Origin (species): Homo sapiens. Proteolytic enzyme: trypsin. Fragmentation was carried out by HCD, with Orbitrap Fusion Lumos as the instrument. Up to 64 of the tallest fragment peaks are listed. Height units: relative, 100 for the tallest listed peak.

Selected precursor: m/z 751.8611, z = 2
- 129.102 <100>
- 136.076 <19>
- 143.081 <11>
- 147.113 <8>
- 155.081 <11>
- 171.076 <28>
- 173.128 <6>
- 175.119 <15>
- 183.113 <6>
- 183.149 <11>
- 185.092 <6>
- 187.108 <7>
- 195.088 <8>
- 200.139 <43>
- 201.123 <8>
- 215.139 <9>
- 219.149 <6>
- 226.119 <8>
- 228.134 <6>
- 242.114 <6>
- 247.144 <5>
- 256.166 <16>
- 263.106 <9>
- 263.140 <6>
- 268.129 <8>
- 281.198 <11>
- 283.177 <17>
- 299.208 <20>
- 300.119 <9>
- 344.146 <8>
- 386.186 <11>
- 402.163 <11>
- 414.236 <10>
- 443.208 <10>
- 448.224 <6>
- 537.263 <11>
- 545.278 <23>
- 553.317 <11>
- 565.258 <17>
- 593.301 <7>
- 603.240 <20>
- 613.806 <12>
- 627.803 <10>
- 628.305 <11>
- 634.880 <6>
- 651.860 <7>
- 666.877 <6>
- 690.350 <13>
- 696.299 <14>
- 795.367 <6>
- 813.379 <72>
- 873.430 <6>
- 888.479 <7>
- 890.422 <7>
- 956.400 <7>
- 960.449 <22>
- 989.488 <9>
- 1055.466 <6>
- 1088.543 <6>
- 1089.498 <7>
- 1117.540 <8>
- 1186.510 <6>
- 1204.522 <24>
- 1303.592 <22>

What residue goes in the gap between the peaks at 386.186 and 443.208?
A residue mass of 57.021, that of glycine (G), matches the observed gap of 57.022.

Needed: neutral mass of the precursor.
Neutral mass: 1501.708 Da; formula: (m/z − 1.00728) × 2.

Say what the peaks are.
183.113 b2-NH3
200.139 b2
281.198 b3-H2O
299.208 b3
344.146 internal VDE
386.186 y3
414.236 b4
443.208 y4
565.258 internal PLC[+57.0215]GH
603.240 y5
627.803 b11^2+
628.305 b11^2+ M+1
690.350 b6
696.299 internal PLC[+57.0215]GHM
813.379 y7
960.449 y8
1089.498 y9
1117.540 b10
1186.510 y10-H2O
1204.522 y10
1303.592 y11

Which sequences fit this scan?
AKVDEFPLC[+57.0215]GHMV (confidence 99%)

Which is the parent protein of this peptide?
Large ribosomal subunit protein uL16 (RPL10, P27635), residues 41 to 53.

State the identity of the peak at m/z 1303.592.
m/z 1303.592 represents y11, namely the last 11 residues (VDEFPLCGHMV), charge 1+.

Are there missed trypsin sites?
1, after K2.